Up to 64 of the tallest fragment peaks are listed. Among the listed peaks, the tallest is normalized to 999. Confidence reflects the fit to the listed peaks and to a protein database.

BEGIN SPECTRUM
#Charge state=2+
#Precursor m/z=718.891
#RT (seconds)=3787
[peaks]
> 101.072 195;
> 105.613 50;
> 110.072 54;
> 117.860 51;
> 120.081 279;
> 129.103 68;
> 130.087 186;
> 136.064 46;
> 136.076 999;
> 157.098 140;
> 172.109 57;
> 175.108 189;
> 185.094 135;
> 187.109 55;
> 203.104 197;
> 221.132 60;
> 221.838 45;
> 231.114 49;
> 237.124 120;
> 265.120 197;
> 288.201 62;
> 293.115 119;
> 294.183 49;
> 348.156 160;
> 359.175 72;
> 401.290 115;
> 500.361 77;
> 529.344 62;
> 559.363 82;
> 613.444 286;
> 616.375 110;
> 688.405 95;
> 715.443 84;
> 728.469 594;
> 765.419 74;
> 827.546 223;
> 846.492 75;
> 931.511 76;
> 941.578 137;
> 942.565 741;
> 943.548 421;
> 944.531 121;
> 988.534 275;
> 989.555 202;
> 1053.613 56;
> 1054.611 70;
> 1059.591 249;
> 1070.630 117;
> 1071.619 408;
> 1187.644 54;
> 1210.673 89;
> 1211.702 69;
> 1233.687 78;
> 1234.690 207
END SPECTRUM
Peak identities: 136.08 [Imm-Y], 175.11 [a2], 185.09 [b2-H2O], 203.10 [b2], 237.12 [int TY-CO], 265.12 [int TY], 288.20 [y2], 293.12 [int YE], 348.16 [b3-H2O], 401.29 [y3], 500.36 [y4], 613.44 [y5], 728.47 [y6], 827.55 [y7], 942.57 [y8], 1053.61 [y9-H2O], 1054.61 [y9-H2O iso1], 1071.62 [y9], 1234.69 [y10]
Best hit: TTYEN(deam)VDLVLIR (prob. 0.95)
Mods: deamidation on N5 | Intensity explained: 56% | Bonds covered: 9 of 11 | Source protein: Isocitrate dehydrogenase [NAD] subunit 2, mitochondrial (IDH2, P28241) | Position in protein: 139-150

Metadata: The analysed material came from Saccharomyces cerevisiae. The study screens AMPylated (and phosphorylated) proteins in yeast mitochondria from wild-type cells and cells lacking the SelO-family AMPylase Fmp40. Percoll-purified mitochondria from both strains were analysed label-free, alongside Trx3-myc pull-downs from both backgrounds. A role for Atp16 serine 29 modification in ATP synthase coupling was then tested with point mutants. For digestion, trypsin was used. The technique used to fragment the peptides was HCD.